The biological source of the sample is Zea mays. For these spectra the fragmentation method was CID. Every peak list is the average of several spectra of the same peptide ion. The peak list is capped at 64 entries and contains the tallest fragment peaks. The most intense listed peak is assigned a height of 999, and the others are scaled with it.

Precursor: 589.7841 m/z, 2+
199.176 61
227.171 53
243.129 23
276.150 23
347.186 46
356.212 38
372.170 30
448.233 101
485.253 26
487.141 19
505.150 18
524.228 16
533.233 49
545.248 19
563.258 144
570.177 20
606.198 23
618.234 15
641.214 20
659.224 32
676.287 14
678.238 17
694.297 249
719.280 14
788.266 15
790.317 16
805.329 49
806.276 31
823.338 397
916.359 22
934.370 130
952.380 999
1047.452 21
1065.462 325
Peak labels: 276.150 y2, 347.186 y3, 448.233 y4, 563.258 y5, 694.297 y6, 823.338 y7, 952.380 y8, 1065.462 y9, 533.233 y9 2+, 227.171 b2, 356.212 b3, 485.253 b4, 545.248 y5-H2O, 676.287 y6-H2O, 805.329 y7-H2O, 934.370 y8-H2O, 1047.452 y9-H2O, 524.228 y9-H2O 2+, 199.176 a2, 243.129 LE internal, 372.170 LEE internal, 505.150 EEMD internal
Putative peptide: ILEEMDTAEK [0.99]
Modifications: none; Elemental formula: C49H83N11O20S; Share of listed intensity explained: 92%; Bond coverage: 8 of 9; Residues whose order the peaks leave open: E9-K10